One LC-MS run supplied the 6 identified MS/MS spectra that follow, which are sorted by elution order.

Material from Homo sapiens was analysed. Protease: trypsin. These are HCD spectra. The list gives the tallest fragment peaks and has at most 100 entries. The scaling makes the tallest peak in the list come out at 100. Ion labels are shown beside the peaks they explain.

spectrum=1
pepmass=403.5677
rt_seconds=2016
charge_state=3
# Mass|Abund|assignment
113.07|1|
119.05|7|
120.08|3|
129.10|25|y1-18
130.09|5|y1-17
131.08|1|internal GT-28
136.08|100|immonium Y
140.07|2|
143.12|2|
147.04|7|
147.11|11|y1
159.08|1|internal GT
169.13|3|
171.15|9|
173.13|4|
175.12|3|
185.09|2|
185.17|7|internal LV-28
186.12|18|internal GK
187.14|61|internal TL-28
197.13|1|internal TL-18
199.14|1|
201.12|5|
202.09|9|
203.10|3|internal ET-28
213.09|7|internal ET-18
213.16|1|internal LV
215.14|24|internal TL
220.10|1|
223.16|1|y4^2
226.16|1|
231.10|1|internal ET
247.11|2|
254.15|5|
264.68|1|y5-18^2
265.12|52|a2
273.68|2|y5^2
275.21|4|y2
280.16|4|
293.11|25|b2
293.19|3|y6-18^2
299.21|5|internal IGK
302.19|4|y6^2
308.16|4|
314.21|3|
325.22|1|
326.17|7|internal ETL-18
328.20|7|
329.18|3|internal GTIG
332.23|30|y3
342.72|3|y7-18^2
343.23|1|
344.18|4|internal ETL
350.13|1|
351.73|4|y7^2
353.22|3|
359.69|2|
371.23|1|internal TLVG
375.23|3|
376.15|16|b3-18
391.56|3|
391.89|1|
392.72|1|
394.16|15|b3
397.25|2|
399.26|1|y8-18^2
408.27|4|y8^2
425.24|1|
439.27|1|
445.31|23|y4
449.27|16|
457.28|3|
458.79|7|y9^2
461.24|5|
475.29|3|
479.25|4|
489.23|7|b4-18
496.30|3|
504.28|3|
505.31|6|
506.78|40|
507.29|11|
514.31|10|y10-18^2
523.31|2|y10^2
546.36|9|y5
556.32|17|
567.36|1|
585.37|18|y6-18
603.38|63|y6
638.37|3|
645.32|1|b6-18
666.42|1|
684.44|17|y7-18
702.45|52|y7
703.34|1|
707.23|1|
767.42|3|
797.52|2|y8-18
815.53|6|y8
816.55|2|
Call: YETLVGTIGKK
Estimated confidence: 0.99
Close rivals: none close
Monoisotopic mass: 1207.6812 Da
Protein match: M-phase phosphoprotein 6 (MPHOSPH6, Q99547)

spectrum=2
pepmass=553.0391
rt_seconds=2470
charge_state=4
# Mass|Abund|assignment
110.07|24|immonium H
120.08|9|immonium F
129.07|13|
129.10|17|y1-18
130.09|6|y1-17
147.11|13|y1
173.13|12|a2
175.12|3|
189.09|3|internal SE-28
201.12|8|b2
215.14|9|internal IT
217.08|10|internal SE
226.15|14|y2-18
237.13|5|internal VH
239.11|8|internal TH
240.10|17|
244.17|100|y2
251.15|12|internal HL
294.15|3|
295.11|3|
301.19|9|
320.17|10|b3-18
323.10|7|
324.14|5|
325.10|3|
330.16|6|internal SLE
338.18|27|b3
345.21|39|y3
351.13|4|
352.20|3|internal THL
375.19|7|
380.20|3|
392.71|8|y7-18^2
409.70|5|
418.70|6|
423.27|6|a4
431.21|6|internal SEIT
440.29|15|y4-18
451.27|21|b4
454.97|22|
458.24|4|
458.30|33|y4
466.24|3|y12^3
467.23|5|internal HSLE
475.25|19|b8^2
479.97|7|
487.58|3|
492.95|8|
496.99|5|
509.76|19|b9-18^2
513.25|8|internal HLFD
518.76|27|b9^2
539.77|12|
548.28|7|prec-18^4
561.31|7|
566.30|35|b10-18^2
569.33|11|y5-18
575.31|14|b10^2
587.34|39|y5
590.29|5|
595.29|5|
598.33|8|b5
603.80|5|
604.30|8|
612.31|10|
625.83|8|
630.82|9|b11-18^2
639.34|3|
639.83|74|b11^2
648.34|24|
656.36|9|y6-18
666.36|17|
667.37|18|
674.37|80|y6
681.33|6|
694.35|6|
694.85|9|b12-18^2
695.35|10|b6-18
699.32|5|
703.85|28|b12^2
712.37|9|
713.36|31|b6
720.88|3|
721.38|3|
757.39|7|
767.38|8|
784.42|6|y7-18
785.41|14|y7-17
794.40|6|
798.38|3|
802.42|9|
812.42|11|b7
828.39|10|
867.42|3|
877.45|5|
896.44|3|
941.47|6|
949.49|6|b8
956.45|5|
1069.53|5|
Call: VTHLFDVHSLEQQSEITPK with an M+1 precursor
Estimated confidence: 0.90
Close rivals: none close
Monoisotopic mass: 2207.1222 Da
Protein match: Ubiquitin carboxyl-terminal hydrolase 30 (USP30, Q70CQ3)

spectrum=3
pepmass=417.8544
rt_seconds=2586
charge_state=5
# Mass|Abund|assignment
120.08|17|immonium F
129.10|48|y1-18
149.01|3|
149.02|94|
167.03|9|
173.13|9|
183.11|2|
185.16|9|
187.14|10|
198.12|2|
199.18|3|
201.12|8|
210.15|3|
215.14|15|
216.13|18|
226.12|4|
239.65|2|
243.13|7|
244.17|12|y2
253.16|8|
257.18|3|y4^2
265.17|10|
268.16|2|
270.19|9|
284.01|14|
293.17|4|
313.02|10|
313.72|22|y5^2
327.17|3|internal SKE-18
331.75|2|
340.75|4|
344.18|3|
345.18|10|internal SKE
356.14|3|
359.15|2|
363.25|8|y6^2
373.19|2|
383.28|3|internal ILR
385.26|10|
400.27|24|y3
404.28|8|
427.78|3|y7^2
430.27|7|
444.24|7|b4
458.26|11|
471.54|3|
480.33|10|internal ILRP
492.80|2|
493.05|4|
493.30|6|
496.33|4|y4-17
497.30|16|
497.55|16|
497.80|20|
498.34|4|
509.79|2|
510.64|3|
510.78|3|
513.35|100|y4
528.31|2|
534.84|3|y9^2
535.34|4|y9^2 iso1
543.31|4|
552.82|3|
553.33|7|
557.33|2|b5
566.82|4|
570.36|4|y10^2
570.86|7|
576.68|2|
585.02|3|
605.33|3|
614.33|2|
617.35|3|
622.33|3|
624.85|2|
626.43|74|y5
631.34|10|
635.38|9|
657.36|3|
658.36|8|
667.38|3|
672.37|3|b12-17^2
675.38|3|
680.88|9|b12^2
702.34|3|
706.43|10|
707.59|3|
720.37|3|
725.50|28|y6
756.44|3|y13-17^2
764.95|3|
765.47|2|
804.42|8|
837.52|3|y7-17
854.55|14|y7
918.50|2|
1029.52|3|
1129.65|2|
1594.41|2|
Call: VSKEIFNKATLEVILRPK
Estimated confidence: 0.99
Close rivals: none close
Monoisotopic mass: 2084.2358 Da
Protein match: Exosome complex component RRP46 (EXOSC5, Q9NQT4)

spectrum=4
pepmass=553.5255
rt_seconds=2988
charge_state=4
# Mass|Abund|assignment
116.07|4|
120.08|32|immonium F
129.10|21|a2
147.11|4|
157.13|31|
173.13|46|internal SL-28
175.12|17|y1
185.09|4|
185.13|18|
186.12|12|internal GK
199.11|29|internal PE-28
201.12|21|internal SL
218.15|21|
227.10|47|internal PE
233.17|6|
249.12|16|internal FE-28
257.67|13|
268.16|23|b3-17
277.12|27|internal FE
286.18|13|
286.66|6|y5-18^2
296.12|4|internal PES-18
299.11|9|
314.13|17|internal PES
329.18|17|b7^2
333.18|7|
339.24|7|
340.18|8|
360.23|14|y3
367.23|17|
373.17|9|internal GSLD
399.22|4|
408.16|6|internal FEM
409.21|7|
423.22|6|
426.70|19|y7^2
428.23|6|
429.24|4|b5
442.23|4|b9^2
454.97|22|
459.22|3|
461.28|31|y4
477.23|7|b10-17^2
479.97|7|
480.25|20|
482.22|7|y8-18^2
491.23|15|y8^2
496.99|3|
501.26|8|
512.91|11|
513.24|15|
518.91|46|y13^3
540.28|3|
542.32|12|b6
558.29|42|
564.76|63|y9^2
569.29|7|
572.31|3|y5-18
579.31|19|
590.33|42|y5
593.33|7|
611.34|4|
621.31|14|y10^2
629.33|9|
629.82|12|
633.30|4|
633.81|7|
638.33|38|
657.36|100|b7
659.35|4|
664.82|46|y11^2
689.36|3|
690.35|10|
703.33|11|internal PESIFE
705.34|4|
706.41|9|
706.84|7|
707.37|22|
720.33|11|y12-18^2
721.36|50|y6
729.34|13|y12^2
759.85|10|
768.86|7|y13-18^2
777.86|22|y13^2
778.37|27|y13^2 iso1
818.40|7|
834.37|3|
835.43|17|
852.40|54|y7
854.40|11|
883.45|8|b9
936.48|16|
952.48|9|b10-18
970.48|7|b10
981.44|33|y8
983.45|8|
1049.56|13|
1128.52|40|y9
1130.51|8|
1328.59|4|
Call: VGKGSLDPESIFEMMETGKR
Estimated confidence: 0.99
Close rivals: none close
Monoisotopic mass: 2210.0711 Da
Protein match: Exosome complex component RRP42 (EXOSC7, Q15024)

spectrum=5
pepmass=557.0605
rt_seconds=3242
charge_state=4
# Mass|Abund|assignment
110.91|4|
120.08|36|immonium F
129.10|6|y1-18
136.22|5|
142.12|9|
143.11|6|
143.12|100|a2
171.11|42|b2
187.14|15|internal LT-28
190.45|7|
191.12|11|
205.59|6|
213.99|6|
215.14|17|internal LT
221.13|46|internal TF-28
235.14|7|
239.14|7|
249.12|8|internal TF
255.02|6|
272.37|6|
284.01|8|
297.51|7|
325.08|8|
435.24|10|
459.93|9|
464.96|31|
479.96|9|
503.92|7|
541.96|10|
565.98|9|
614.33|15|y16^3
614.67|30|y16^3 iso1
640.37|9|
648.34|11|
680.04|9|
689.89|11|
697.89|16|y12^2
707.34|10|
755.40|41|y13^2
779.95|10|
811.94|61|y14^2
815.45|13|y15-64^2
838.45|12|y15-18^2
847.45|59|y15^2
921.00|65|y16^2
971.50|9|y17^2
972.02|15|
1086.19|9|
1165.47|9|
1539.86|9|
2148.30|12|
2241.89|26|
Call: AVLTFALDSVERKLLM[Oxidation]SSTK
Estimated confidence: 0.90
Close rivals: none close
Monoisotopic mass: 2224.2137 Da
Protein match: Exosome complex component RRP46 (EXOSC5, Q9NQT4)

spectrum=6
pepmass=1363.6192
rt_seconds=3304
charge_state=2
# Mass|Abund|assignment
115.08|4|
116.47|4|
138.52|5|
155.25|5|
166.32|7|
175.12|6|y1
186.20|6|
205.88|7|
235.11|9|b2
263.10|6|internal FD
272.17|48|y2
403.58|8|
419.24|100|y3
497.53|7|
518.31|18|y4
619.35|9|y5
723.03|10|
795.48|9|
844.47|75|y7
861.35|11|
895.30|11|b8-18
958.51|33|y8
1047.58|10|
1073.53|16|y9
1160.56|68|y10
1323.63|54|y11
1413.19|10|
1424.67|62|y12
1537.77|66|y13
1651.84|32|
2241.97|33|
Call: SFDEN[Deamidated]GFDYLLTYSDNPQTVFPR
Estimated confidence: 0.95
Close rivals: SFDENGFDYLLTYSDNPQTVFPR with an M+1 precursor (0.05)
Either deamidation, or the instrument picked a heavier isotope.
Monoisotopic mass: 2725.2184 Da
Protein match: StAR-related lipid transfer protein 7, mitochondrial (STARD7, Q9NQZ5)